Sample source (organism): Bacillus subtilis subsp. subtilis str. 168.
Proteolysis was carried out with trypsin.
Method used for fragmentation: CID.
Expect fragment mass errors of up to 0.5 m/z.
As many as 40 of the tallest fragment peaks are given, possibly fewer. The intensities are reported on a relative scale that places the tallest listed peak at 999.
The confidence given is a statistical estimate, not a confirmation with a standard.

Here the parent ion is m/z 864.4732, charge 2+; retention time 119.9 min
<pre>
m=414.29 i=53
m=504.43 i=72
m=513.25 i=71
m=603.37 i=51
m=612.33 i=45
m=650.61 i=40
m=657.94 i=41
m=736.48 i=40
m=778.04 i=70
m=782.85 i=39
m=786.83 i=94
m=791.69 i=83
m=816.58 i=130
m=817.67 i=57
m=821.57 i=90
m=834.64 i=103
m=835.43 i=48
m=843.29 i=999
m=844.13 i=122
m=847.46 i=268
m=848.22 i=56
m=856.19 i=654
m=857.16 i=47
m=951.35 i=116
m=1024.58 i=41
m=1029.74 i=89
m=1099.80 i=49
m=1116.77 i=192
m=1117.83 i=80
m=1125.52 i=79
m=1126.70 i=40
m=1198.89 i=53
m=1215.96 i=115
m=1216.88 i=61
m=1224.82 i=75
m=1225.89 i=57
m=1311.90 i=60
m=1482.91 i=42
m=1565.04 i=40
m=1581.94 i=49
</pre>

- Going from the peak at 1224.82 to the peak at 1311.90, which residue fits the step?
  The peaks are 87.08 apart, matching serine (S) with residue mass 87.03.

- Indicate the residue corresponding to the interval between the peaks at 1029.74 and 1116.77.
  The gap is 87.03, which matches serine (S), residue mass 87.03.

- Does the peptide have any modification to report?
  Yes. On the peptide: carbamylation on the N-terminus.

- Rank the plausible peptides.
  (+43.01)-IQEVVSNVGRVSGNVK, 0.90

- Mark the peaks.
  1116.77 (y11); 816.58 (y8); 1215.96 (y12); 786.83 (y15²⁺); 1029.74 (y10); 791.69 (b15²⁺); 1117.83 (y11 iso1); 1224.82 (b11); 504.43 (y5); 1216.88 (y12 iso1); 1311.90 (b12); 1225.89 (b11 iso1); 817.67 (y8 iso1); 414.29 (b3); 1198.89 (y12-NH3); 603.37 (y6); 1099.80 (y11-NH3); 1581.94 (b15); 612.33 (b5); 1482.91 (b14); 657.94 (y13²⁺); 1565.04 (b15-NH3)

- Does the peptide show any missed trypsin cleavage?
  n = 1; after R10.